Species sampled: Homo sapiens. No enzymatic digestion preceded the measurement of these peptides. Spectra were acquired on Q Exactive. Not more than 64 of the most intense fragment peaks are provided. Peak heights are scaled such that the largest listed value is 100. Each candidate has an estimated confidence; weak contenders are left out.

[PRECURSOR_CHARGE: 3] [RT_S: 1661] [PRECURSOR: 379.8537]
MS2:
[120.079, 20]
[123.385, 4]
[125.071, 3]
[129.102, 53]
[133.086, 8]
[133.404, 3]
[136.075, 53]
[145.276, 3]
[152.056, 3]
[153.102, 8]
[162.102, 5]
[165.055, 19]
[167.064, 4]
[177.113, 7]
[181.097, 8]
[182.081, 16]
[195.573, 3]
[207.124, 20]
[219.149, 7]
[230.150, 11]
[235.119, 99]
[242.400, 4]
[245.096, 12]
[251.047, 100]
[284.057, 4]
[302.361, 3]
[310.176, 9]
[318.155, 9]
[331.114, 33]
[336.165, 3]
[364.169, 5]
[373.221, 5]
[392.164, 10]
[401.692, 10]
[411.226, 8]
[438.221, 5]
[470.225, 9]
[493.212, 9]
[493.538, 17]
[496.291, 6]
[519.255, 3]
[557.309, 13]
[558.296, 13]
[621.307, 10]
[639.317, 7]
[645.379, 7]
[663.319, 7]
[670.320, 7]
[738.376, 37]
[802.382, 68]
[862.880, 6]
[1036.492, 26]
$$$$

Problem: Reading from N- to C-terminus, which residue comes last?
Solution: That is tyrosine (Y).

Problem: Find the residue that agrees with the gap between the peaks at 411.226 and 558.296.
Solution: The interval measures 147.070 and matches phenylalanine (F), residue mass 147.068.

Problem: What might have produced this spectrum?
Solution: TPHPM(+15.99)FTKY 0.99

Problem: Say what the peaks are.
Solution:
- y1, 182.081
- y2, 310.176
- y3, 411.226
- y4, 558.296
- y6, 802.382
- y6²⁺, 401.692
- y7²⁺, 470.225
- y8, 1036.492
- b3, 336.165
- b6²⁺, 364.169
- y7-CH4SO²⁺, 438.221
- b2-H2O, 181.097
- b3-H2O, 318.155
- internal-PM(+15.99)F, 392.164
- internal-PM(+15.99)FT, 493.212
- internal-PM(+15.99)FTK, 621.307
- immonium F, 120.079
- immonium Y, 136.075